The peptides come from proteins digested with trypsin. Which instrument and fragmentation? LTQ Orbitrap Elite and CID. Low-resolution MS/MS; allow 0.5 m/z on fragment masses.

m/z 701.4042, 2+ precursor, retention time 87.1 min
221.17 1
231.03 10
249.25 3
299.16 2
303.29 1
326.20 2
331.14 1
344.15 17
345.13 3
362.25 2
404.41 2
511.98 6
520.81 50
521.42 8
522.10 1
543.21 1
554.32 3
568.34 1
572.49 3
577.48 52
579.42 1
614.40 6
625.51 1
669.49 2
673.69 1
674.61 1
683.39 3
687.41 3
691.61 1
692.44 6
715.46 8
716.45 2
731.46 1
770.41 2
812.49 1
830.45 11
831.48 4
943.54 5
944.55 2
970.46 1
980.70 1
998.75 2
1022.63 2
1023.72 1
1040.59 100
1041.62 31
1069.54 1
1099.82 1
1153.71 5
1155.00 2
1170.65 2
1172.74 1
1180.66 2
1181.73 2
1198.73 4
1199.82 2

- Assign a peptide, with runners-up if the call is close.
    FTLPLDTPITVGK	0.99

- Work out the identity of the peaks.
  231.03	b2-18
249.25	b2
344.15	b3-18
511.98	y10-18^2
520.81	y10^2
554.32	b5-18
572.49	b5
577.48	y11^2
614.40	y6
687.41	b6
692.44	p-18^2
715.46	y7
716.45	y7+i
770.41	b7-18
830.45	y8
831.48	y8+i
943.54	y9
944.55	y9+i
998.75	b9
1022.63	y10-18
1023.72	y10-18+i
1040.59	y10
1041.62	y10+i
1153.71	y11
1198.73	b11
1199.82	b11+i

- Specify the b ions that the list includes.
  b2, b5, b6, b9 and b11.